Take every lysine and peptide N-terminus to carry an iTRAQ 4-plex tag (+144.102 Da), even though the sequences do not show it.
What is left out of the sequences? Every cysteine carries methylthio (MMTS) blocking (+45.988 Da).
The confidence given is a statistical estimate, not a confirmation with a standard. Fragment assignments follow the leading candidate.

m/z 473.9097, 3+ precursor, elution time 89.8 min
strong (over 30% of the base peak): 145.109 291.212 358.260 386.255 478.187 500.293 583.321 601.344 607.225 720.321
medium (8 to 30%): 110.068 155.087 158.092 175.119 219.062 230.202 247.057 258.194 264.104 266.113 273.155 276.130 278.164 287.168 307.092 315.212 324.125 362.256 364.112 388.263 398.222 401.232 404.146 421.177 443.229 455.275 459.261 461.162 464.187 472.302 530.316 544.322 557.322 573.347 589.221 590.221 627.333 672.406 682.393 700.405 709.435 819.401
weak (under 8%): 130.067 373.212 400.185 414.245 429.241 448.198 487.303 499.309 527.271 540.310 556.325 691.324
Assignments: 175.12 (y1 +R), 421.18 (y3 +PC), 478.19 (y4 +G), 607.23 (y5 +E), 720.32 (y6 +I), 819.40 (y7 +V), 258.19 (b1 +I), 315.21 (b2 +G), 386.26 (b3 +A), 500.29 (b4 +N), 601.34 (b5 +T), 700.41 (b6 +V), 158.09 (y1-NH3), 307.09 (y2-NH3), 404.15 (y3-NH3), 461.16 (y4-NH3), 589.22 (y5-H2O), 583.32 (b5-H2O), 682.39 (b6-H2O), 230.20 (a1), 358.26 (a3), 472.30 (a4), 573.35 (a5), 219.06 (int PC-CO), 247.06 (int PC), 145.11 (cleaved tag)
Assignment: IGANTVIEGPCR
ID confidence: very strong, 99%
Theoretical neutral mass: 1418.7132 Da
Share of listed intensity explained: 66%
Bond coverage: 10 of 11
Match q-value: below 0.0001
From protein: Acyl-[acyl-carrier-protein]--UDP-N-acetylglucosamine O-acyltransferase (lpxA, B7JA33)
Protein positions: 41-52
Species: Acidithiobacillus ferrooxidans
Precursor neutral mass: 1418.707 Da
Stretches of unproven order: P10-C11

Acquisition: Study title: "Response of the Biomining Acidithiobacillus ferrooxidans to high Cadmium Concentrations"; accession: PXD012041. The sample analysed here came from Acidithiobacillus ferrooxidans ATCC 53993. Experimental condition: strain: ATCC 53993; material: cells; itraq mix: control (114), adapted to 100 mM CdSO4 (115), 60 min shock in 75 mM CdSO4 (116). Peptides were generated by digestion with trypsin. Spectra were acquired on TripleTOF 5600.